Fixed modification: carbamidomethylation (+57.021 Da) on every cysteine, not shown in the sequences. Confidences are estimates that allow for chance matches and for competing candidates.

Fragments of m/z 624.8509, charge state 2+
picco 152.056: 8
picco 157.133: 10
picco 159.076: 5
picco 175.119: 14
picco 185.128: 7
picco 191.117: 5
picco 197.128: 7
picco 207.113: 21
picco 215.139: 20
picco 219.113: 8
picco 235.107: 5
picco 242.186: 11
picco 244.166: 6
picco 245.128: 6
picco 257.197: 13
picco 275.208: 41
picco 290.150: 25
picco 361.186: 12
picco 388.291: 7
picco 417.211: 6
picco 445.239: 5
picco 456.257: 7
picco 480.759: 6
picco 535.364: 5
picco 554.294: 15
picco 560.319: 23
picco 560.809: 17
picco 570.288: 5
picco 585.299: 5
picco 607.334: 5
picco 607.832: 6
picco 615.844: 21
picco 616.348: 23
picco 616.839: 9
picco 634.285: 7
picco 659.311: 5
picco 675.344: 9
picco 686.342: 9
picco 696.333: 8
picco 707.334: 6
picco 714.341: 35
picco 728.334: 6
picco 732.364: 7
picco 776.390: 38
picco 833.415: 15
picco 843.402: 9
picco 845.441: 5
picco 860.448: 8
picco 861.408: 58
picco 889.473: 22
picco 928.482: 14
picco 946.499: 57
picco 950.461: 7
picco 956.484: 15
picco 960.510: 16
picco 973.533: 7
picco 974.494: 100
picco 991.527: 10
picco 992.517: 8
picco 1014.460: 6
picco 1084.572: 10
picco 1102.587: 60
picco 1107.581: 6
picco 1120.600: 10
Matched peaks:
275.21	y2 +KK
388.29	y3 +L
535.36	y4 +F
456.26	b4
585.30	b5 +E
714.34	b6 +E
861.41	b7 +F
974.49	b8 +L
1102.59	b9 +K
257.20	y2-H2O
696.33	b6-H2O
843.40	b7-H2O
956.48	b8-H2O
1084.57	b9-H2O
215.14	a2
686.34	a6
833.42	a7
946.50	a8
615.84	parent-H2O++
242.19	int LK
616.35	parent-H2O++ M+1
ID: ELGREEFLKK
Estimated confidence: 0.99
Chemical formula: C56H93N15O17; Theoretical neutral mass: 1247.6874 Da; Share of listed intensity explained: 55%; Cleavages seen: 6 of 9; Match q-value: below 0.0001; Source protein: Valine--tRNA ligase (valS, Q5LP30); Protein positions: 107-116; Precursor neutral mass: 1247.687 Da; Stretches of unproven order: E1-R4

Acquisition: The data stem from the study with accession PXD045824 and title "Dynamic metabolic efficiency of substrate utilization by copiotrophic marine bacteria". Organisms in this study: Alteromonas macleodii and Ruegeria pomeroyi DSS-3. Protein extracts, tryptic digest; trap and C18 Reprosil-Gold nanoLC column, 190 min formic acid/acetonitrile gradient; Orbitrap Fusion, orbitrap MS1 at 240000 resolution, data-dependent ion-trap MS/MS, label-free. Recorded for this sample: strain: DSS-3; material: cells; medium: glucose + acetate. Proteins were digested with trypsin. MS used: Orbitrap Fusion.